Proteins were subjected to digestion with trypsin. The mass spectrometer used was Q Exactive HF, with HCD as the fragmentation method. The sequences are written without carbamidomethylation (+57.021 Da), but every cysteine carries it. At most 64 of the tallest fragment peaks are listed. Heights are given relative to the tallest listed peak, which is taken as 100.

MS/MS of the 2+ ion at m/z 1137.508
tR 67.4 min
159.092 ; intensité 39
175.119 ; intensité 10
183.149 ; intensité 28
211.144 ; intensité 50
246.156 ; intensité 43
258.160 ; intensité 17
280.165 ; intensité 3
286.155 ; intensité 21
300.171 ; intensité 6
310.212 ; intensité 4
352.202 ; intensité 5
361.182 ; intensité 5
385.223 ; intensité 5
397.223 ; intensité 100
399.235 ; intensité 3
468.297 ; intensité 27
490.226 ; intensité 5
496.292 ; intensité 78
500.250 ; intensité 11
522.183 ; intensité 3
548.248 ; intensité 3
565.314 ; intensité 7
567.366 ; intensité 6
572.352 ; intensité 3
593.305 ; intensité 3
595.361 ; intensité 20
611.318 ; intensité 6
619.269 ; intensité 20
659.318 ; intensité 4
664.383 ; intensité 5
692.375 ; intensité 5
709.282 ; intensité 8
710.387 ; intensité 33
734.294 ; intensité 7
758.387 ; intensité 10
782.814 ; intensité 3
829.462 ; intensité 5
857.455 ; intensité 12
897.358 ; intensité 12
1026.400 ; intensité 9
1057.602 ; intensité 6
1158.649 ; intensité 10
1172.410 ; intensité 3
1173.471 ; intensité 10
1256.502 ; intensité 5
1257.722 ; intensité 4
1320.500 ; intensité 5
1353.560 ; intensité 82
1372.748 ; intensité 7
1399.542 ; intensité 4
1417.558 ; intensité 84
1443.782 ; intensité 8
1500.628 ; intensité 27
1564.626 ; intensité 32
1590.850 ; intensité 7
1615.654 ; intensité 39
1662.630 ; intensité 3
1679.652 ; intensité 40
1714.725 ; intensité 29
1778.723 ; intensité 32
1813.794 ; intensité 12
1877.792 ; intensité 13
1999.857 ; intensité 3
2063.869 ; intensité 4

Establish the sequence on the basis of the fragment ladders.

The precursor's neutral mass is 2273.001 Da, given m/z 1137.508 and charge 2+.

Here is the y series, read from the C-terminus and starting from water plus a proton (19.018):
y1 175.119: +156.101 = R
y2 246.156: +71.037 = A
y3 361.182: +115.026 = D
y4 490.226: +129.044 = E
y5 619.269: +129.043 = E
y6 734.294: +115.025 = D
y7 897.358: +163.064 = Y
y8 1026.400: +129.042 = E
y9 1173.471: +147.071 = F
y10 1320.500: +147.029 = M(+15.99)
y11 1417.558: +97.058 = P
y12 1564.626: +147.068 = F
y13 1679.652: +115.026 = D
y14 1778.723: +99.071 = V
y15 1877.792: +99.069 = V
y16 2063.869: +186.077 = W
Whole peptide (MH+) minus the last y ion: 210.14 = a gap that fits L/I + P (order open)

Reading from the N-terminal end, the b series starts at a proton (1.007):
b2 211.144: +210.137 = a gap that fits L/I + P (order open)
b3 397.223: +186.079 = W
b4 496.292: +99.069 = V
b5 595.361: +99.069 = V
b6 710.387: +115.026 = D
b7 857.455: +147.068 = F

That gives <gap 210.137>WVVDFPM[+15.9949]FEYDEEDAR; these steps do not settle the rest.

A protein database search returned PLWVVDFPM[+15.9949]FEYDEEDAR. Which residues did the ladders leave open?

The gap of 210.137 is PL, calculated 210.137.
The peptide's calculated mass is 2272.999 Da.

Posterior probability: 99%
Matched peaks:
ion	m/z
y1	175.12
y2	246.16
y3	361.18
y4	490.23
y5	619.27
y6	734.29
y7	897.36
y8	1026.40
y9	1173.47
y10	1320.50
y11	1417.56
y11++	709.28
y12	1564.63
y12++	782.81
y13	1679.65
y14	1778.72
y15	1877.79
y16	2063.87
b2	211.14
b3	397.22
b4	496.29
b5	595.36
b6	710.39
b7	857.46
y10-CH4SO	1256.50
y11-CH4SO	1353.56
y11-H2O	1399.54
y12-CH4SO	1500.63
y13-CH4SO	1615.65
y13-NH3	1662.63
y14-CH4SO	1714.73
y15-CH4SO	1813.79
b6-H2O	692.38
a2	183.15
a4	468.30
a5	567.37
a7	829.46
int(WV-CO)	258.16
int(WV)	286.16
int(LW)	300.17
int(WVV)	385.22
int(WVVD)	500.25
immonium W	159.09